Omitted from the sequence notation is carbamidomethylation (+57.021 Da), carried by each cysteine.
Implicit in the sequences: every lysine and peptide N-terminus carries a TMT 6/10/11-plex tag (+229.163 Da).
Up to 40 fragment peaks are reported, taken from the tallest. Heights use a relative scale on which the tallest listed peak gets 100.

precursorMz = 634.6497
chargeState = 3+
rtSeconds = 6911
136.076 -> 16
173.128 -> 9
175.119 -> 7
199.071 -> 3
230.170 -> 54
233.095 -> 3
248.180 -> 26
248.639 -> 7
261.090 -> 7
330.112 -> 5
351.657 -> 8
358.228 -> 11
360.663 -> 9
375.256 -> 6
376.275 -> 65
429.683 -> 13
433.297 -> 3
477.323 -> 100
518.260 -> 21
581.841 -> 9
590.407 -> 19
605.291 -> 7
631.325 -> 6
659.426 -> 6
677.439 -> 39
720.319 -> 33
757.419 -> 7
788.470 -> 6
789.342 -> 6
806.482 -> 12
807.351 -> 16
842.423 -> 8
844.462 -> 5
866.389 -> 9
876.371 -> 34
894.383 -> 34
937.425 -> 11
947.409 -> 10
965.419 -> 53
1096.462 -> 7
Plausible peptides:
1) QCSDSSAMESLTK | 0.99
Molecular formula: C71[13C]8H134N18[15N]2O29S2; Calculated mass: 1900.9276 Da; Precursor mass error: -0.2 ppm; Matched intensity: 79%; Backbone bonds with an ion: 12 of 12; Protein match: Stalled ribosome sensor GCN1 (GCN1, Q92616); Protein positions: 328-340; Stretches of unproven order: none
What each peak is: 477.323 is y2, 376.275 is y1, 230.170 is tag ion, 965.419 is b7, 677.439 is y4, 876.371 is b6-18, 894.383 is b6, 720.319 is b4, 518.260 is b2, 590.407 is y3, 807.351 is b5, 806.482 is y5, 358.228 is b1, 937.425 is a7, 947.409 is b7-18, 866.389 is a6, 261.090 is int(ME), 1096.462 is b8, 605.291 is b3, 788.470 is y5-18, 659.426 is y4-18, 789.342 is b5-18, 233.095 is int(ME-28)

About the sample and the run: Organism(s): Homo sapiens. Conditions of this sample: material: lung tissue; clinical group: never-smoker lung adenocarcinoma without EGFR or ALK alteration; extract: tryptic peptides, high-pH reversed-phase fraction, global proteome; fraction: 5. For digestion, trypsin was used. How were the spectra acquired? On Q Exactive, using HCD.